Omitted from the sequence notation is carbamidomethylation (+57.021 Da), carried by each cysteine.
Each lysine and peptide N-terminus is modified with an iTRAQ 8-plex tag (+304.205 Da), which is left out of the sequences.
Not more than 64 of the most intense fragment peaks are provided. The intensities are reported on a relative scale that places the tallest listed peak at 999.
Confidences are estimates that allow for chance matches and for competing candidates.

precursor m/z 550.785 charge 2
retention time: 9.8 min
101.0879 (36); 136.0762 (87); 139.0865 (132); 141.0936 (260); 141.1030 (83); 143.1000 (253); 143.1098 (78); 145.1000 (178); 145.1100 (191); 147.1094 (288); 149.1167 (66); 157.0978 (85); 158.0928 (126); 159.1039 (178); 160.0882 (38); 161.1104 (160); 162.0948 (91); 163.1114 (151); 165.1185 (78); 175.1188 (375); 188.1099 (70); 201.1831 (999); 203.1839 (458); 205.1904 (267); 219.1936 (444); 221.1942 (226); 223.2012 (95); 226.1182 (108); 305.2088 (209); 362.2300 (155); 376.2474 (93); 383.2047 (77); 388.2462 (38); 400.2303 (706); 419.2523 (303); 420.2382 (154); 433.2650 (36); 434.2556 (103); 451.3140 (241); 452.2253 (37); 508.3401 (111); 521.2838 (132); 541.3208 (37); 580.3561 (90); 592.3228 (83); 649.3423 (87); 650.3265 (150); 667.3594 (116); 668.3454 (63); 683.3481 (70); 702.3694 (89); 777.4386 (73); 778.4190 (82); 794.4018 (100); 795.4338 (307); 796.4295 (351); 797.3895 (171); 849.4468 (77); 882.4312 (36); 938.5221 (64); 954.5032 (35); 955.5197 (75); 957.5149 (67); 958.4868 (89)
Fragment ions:
136.0762 Y immonium
158.0928 y1-NH3
175.1188 y1
362.2300 b1
452.2253 y3
649.3423 b4
First choice: GTGENYR (confidence 0.85)
Calculated monoisotopic mass: 1099.5565 Da; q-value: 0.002

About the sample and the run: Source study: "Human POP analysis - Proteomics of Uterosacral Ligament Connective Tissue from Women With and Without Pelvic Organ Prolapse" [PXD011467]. Sample species: Homo sapiens. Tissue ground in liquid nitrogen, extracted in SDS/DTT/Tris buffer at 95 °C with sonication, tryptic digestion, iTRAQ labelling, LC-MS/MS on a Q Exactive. Conditions of this sample: material: uterosacral ligament connective tissue. Protein digestion was performed with trypsin. The data come from Q Exactive.